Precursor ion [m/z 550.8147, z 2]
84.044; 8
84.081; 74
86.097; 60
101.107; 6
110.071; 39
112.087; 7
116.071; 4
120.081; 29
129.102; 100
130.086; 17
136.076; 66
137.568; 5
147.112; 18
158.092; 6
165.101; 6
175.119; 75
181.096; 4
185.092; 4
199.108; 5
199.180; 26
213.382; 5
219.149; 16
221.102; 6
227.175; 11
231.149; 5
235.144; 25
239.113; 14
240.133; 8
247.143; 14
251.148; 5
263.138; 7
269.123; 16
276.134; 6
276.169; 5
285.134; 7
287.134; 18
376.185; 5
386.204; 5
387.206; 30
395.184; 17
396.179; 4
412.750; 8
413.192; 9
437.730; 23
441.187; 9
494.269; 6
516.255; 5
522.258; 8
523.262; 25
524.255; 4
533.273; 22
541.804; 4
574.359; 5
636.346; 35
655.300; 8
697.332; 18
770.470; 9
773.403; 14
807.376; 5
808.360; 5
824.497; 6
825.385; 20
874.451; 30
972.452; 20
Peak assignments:
175.119,y1
523.262,y4
636.346,y5
773.403,y6
387.206,y6^2
874.451,y7
437.730,y7^2
494.269,y8^2
227.175,b2
158.092,y1-NH3
199.180,a2
541.804,parent-H2O^2
86.097,L/I immonium
110.071,H immonium
112.087,R-NH3 immonium
120.081,F immonium
Best candidate: IITHISNFR 99%
Formula: C50H81N15O13 | Monoisotopic mass: 1099.6138 Da | Precursor error: +0.9 ppm | Intensity explained: 39% | Bonds covered: 6 of 8 | Residues whose order the peaks leave open: S6-F8

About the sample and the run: Taxon: Maribacter sp. MAR_2009_72. Conditions of this sample: strain: MAR_2009_72 (DSM 29384); material: cells; medium: HaHa_100V with 0.3 g/L casamino acids; treatment: galactose; dose: 2 g/L; time: harvest at OD600 0.25. Protease used: trypsin. Tandem mass spectra were obtained on Q Exactive HF by means of HCD fragmentation.